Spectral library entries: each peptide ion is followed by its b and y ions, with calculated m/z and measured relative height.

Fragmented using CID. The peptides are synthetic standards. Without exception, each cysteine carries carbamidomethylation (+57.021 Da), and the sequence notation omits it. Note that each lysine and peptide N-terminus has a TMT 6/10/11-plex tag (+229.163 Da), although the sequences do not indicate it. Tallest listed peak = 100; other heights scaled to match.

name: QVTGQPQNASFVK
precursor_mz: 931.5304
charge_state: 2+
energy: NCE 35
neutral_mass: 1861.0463
msms:
  358.229: 17  # b(1)
  376.276: 20  # y(1)
  457.297: 17  # b(2)
  475.344: 10  # y(2)
  558.345: 12  # b(3)
  560.322: 2  # y(8)++
  615.366: 11  # b(4)
  622.413: 9  # y(3)
  709.445: 17  # y(4)
  743.425: 86  # b(5)
  780.482: 9  # y(5)
  894.525: 12  # y(6)
  968.536: 6  # b(7)
  1022.583: 2  # y(7)
  1082.579: 8  # b(8)
  1119.636: 100  # y(8)
  1153.616: 10  # b(9)
  1240.648: 7  # b(10)
  1247.695: 4  # y(9)
  1304.716: 19  # y(10)
  1387.717: 8  # b(11)
  1405.764: 23  # y(11)
  1486.785: 21  # b(12)
  1504.832: 15  # y(12)

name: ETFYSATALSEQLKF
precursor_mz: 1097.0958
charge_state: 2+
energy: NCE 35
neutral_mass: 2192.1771
msms:
  359.213: 6  # b(1)
  460.260: 8  # b(2)
  523.344: 14  # y(2)
  582.845: 1  # y(8)++
  607.329: 20  # b(3)
  636.428: 11  # y(3)
  764.487: 14  # y(4)
  770.392: 25  # b(4)
  857.424: 22  # b(5)
  893.529: 13  # y(5)
  928.461: 25  # b(6)
  980.561: 41  # y(6)
  1014.556: 100  # b(14)++
  1029.509: 23  # b(7)
  1100.546: 10  # b(8)
  1164.683: 21  # y(8)
  1213.630: 22  # b(9)
  1265.730: 25  # y(9)
  1300.662: 7  # b(10)
  1336.767: 16  # y(10)
  1423.799: 25  # y(11)
  1429.705: 7  # b(11)
  1557.763: 7  # b(12)
  1586.863: 14  # y(12)
  1670.848: 9  # b(13)
  1733.931: 5  # y(13)
  1834.979: 7  # y(14)

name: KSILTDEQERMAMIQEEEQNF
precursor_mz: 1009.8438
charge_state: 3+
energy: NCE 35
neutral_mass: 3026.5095
msms:
  394.276: 2  # b(3)++
  408.188: 2  # y(3)
  501.342: 4  # b(5)++
  558.855: 23  # b(6)++
  587.428: 2  # b(1)
  623.376: 4  # b(7)++
  687.406: 5  # b(8)++
  751.927: 5  # b(9)++
  795.316: 4  # y(6)
  829.978: 11  # b(10)++
  895.498: 14  # b(11)++
  900.628: 2  # b(4)
  923.374: 16  # y(7)
  931.016: 74  # b(12)++
  996.537: 26  # b(13)++
  1036.458: 4  # y(8)
  1053.079: 100  # b(14)++
  1116.703: 58  # b(6)
  1167.499: 5  # y(9)
  1181.629: 63  # b(16)++
  1238.536: 4  # y(10)
  1246.151: 70  # b(17)++
  1310.672: 75  # b(18)++
  1373.804: 4  # b(8)
  1374.701: 51  # b(19)++
  1502.847: 2  # b(9)
  1911.821: 2  # y(15)

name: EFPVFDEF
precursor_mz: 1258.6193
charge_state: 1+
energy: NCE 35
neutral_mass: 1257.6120
msms:
  359.213: 4  # b(1)
  506.281: 27  # b(2)
  603.334: 8  # b(3)
  702.402: 23  # b(4)
  753.345: 9  # y(6)
  849.471: 19  # b(5)
  900.414: 16  # y(7)
  964.498: 100  # b(6)
  1093.540: 43  # b(7)

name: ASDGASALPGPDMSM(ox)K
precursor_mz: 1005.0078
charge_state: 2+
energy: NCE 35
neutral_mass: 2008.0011
msms:
  376.276: 4  # y(1)
  503.266: 35  # b(3)
  560.288: 4  # b(4)
  610.343: 2  # y(3)
  631.325: 7  # b(5)
  718.357: 11  # b(6)
  741.384: 14  # y(4)
  789.394: 37  # b(7)
  902.478: 100  # b(8)
  953.463: 4  # y(6)
  1056.552: 4  # b(10)
  1107.538: 79  # y(8)
  1220.622: 9  # y(9)
  1268.632: 14  # b(12)
  1291.659: 4  # y(10)
  1378.691: 4  # y(11)
  1399.672: 2  # b(13)
  1506.749: 16  # y(13)

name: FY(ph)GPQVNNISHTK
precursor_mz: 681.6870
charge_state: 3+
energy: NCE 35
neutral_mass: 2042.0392
msms:
  307.695: 12  # y(3)++
  351.211: 17  # y(4)++
  376.276: 46  # y(1)
  377.239: 15  # b(1)
  407.753: 8  # y(5)++
  464.774: 8  # y(6)++
  477.323: 65  # y(2)
  521.796: 18  # y(7)++
  571.330: 24  # y(8)++
  614.382: 46  # y(3)
  620.268: 16  # b(2)
  635.359: 6  # y(9)++
  677.290: 4  # b(3)
  683.886: 3  # y(10)++
  701.414: 100  # y(4)
  712.396: 5  # y(11)++
  783.869: 13  # b(11)++
  814.498: 16  # y(5)
  833.911: 5  # y(12)++
  834.393: 19  # b(12)++
  902.401: 51  # b(5)
  928.541: 8  # y(6)
  1001.469: 38  # b(6)
  1042.584: 8  # y(7)
  1115.512: 14  # b(7)
  1141.653: 2  # y(8)
  1229.555: 10  # b(8)
  1342.639: 8  # b(9)

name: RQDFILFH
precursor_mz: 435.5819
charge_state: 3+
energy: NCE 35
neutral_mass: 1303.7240
msms:
  156.077: 15  # y(1)
  303.145: 3  # y(2)
  315.182: 51  # b(3)++
  388.716: 3  # b(4)++
  416.229: 3  # y(3)
  445.258: 6  # b(5)++
  501.800: 37  # b(6)++
  529.313: 2  # y(4)
  575.335: 100  # b(7)++
  676.382: 9  # y(5)
  1002.593: 2  # b(6)

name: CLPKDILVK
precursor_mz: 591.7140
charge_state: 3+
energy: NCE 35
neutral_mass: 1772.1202
msms:
  376.276: 17  # y(1)
  390.201: 11  # b(1)
  475.344: 16  # y(2)
  479.301: 5  # b(4)++
  503.285: 11  # b(2)
  536.815: 100  # b(5)++
  593.357: 1  # b(6)++
  635.929: 38  # y(7)++
  649.899: 15  # b(7)++
  692.471: 15  # y(8)++
  699.433: 15  # b(8)++
  701.512: 39  # y(4)
  816.539: 3  # y(5)
  1072.623: 1  # b(5)

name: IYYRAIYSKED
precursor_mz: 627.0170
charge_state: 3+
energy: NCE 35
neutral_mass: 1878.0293
msms:
  343.254: 28  # b(1)
  413.245: 48  # b(4)++
  435.724: 7  # y(5)++
  448.763: 10  # b(5)++
  492.266: 14  # y(6)++
  505.305: 24  # b(6)++
  506.318: 41  # b(2)
  527.785: 3  # y(7)++
  586.837: 21  # b(7)++
  605.835: 7  # y(8)++
  620.345: 3  # y(3)
  630.353: 7  # b(8)++
  669.381: 28  # b(3)
  687.367: 24  # y(9)++
  707.377: 90  # y(4)
  768.898: 69  # y(10)++
  808.982: 31  # b(9)++
  825.482: 59  # b(4)
  870.441: 100  # y(5)
  983.525: 24  # y(6)
  1009.603: 7  # b(6)
  1054.562: 34  # y(7)
  1172.667: 7  # b(7)